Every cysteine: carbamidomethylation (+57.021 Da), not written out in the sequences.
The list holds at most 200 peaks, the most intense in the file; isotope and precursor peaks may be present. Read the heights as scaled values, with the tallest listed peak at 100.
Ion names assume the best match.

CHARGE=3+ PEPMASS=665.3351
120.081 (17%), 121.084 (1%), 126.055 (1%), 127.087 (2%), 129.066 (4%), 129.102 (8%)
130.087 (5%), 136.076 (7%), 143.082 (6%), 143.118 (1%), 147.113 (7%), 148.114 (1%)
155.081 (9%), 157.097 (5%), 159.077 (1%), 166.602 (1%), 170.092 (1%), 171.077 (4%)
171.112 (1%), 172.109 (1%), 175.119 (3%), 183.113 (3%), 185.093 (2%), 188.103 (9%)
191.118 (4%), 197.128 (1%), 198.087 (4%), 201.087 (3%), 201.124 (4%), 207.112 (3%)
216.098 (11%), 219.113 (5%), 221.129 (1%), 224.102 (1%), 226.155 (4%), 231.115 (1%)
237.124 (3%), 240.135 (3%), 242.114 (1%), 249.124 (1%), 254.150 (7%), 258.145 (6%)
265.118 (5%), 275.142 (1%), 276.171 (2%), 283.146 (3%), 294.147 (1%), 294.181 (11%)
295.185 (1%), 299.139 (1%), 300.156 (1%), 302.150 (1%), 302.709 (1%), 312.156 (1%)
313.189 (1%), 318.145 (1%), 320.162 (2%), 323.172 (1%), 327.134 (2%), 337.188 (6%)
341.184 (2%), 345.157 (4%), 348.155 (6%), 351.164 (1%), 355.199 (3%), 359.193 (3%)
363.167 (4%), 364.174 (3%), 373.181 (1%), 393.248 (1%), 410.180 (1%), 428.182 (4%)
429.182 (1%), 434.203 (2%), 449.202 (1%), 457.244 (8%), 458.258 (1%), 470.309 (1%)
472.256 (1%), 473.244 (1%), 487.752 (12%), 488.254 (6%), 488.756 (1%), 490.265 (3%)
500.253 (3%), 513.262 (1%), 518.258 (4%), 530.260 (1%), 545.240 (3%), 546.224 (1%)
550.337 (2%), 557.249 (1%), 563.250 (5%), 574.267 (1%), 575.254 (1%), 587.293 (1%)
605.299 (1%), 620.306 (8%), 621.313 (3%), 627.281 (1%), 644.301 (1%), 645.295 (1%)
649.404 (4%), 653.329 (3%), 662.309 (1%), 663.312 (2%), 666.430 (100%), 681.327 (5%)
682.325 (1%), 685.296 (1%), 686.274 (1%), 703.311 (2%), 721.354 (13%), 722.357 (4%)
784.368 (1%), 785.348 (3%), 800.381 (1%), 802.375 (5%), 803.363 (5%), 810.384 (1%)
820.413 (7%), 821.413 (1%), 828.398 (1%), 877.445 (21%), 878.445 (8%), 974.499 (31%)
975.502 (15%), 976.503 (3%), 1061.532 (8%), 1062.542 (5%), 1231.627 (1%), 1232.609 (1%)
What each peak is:
- y1 +K, 147.113
- y2 +F, 294.181
- y3 +Y, 457.244
- y4 +Y, 620.306
- y5 +T, 721.354
- y6 +V, 820.413
- y7 +G, 877.445
- y8 +P, 974.499
- y8^2, 487.752
- y9 +S, 1061.532
- y11 +GL, 1231.627
- b2 +NT, 216.098
- b3 +F, 363.167
- b4 +A, 434.203
- b5 +E, 563.250
- b6 +V, 662.309
- y1-H2O, 129.102
- y1-NH3, 130.087
- y2-H2O, 276.171
- b2-H2O, 198.087
- b3-H2O, 345.157
- b5-H2O, 545.240
- b5-NH3, 546.224
- b6-H2O, 644.301
- b6-NH3, 645.295
- b8-H2O, 802.375
- b8-NH3, 803.363
- a2, 188.103
- int. PG-CO, 127.087
- int. GL-CO, 143.118
- int. PG, 155.081
- int. GV, 157.097
- int. TG, 159.077
- int. GL, 171.112
- int. VT-H2O, 183.113
- int. SP, 185.093
- int. FA-CO, 191.118
- int. AE, 201.087
- int. VT, 201.124
- int. FA, 219.113
- int. TF-CO, 221.129
- int. SPG-H2O, 224.102
- int. TY-CO, 237.124
- int. VTG-H2O, 240.135
- int. SPG, 242.114
- int. TF, 249.124
- int. PGV, 254.150
- int. VTG, 258.145
- int. TY, 265.118
- int. YY-CO, 299.139
- int. AEV, 300.156
- int. TFA-H2O, 302.150
- int. TFA, 320.162
- int. YY, 327.134
- int. SPGV, 341.184
- int. FAE, 348.155
- int. GLSP, 355.199
- int. TGLS, 359.193
- int. TYY, 428.182
- int. TFAE, 449.202
- int. PGVTY, 518.258
- int. PGVTYY, 681.327
- F immonium, 120.081
- Y immonium, 136.076
- F immonium 13C, 121.084
- y1 13C, 148.114
- y2 13C, 295.185
- int. TYY 13C, 429.182
- y8^2 13C, 488.254
- y8^2 13C2, 488.756
- y4 13C, 621.313
- int. PGVTYY 13C, 682.325
- y5 13C, 722.357
- y6 13C, 821.413
- y7 13C, 878.445
- y8 13C, 975.502
- y8 13C2, 976.503
- y9 13C, 1062.542
Peptide matches:
#1 NTFAEVTGLSPGVTYYFK (99%)
Chemical formula: C94H136N20O28; Precursor mass error: +0.1 ppm; Matched intensity: 66%; Bond coverage: 15 of 17; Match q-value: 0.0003; Taxon: Homo sapiens

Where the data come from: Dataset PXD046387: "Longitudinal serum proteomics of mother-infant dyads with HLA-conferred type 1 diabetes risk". The sample derives from Homo sapiens. The sample: material: serum; clinical group: HLA-conferred type 1 diabetes risk. The enzyme used for digestion was trypsin. Acquisition details: instrument Q Exactive HF, fragmentation HCD.